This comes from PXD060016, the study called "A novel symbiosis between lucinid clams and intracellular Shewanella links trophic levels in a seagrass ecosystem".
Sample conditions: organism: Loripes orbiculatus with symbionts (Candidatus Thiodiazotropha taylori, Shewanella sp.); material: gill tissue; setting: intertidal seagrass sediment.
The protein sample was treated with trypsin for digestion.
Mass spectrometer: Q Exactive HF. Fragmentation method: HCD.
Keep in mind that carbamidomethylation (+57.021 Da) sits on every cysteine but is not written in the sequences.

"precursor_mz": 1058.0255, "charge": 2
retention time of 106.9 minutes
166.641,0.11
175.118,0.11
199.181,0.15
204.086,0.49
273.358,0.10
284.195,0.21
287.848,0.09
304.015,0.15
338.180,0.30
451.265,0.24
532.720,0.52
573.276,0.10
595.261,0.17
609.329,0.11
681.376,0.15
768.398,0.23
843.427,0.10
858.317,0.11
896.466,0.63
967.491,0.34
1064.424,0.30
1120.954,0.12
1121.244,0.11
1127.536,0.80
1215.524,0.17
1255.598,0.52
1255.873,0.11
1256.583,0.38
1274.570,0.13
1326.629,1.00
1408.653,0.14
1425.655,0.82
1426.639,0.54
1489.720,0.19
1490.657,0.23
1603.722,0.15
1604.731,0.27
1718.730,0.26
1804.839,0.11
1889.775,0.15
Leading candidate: LLGLDNYAQCAGASMVIYR
Probability: 99%
Other contenders: none
PTMs: only the fixed ones | Molecular formula: C92H147N25O28S2 | Monoisotopic mass: 2114.0289 Da | Mass error: +3.6 ppm | Bonds covered: 14 of 18 | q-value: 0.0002 | Source protein: Ribulose bisphosphate carboxylase small subunit (cbbS, A0A944M6Z1) | Position in protein: 96-114 | Neutral mass: 2114.036 Da | Residues whose order the peaks leave open: L1-G3, G12-A13, M15-V16
Annotation: y12 1326.629, y10 1127.536, y8 896.466, y11 1255.598, y9 967.491, y2 338.180, y14 M+1 1604.731, y15 1718.730, y3 451.265, y6 768.398, b3 284.195, y13 1489.720, y5 681.376, y14 1603.722, a2 199.181, y1 175.118, b6-NH3 609.329, b8-NH3 843.427